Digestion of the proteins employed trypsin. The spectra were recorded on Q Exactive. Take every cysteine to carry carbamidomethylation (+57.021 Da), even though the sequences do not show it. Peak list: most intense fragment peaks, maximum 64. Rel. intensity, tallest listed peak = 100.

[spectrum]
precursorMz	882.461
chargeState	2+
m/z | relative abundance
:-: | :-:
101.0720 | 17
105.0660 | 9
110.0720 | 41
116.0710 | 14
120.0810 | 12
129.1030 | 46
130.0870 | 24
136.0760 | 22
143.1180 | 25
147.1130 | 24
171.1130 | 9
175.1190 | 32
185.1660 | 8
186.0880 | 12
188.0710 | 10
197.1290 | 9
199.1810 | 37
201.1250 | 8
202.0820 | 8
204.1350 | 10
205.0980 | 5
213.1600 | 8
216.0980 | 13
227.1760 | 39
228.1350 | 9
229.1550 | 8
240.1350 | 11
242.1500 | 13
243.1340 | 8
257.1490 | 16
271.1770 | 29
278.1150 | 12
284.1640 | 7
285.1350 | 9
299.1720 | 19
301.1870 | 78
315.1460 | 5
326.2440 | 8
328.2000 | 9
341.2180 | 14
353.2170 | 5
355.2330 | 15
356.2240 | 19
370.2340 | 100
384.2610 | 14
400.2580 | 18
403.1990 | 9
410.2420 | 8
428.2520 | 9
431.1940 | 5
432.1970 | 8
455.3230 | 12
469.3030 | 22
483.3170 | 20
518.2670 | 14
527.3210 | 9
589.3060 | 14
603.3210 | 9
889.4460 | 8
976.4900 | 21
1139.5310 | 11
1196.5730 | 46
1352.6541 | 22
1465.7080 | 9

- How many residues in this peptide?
  The peptide is 18 residues long.

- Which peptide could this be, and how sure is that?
  GAGILGVGYSSNVASQQR
Posterior probability: 90%

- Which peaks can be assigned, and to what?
  101.0720 a2
136.0760 imm(Y)
175.1190 y1
186.0880 b3
242.1500 int. AGI
271.1770 a4
299.1720 b4
341.2180 int. GILG
355.2330 int. AGIL
518.2670 y4
589.3060 y5
889.4460 y8
976.4900 y9
1139.5310 y10
1196.5730 y11
1352.6541 y13

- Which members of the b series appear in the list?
  b3 and b4.

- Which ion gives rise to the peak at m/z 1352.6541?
  The peak at m/z 1352.6541 is assigned to y13, which represents the last 13 residues (GVGYSSNVASQQR), charge 1+.

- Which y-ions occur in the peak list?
  y1, y4, y5, y8, y9, y10, y11 and y13.

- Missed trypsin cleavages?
  No missed sites.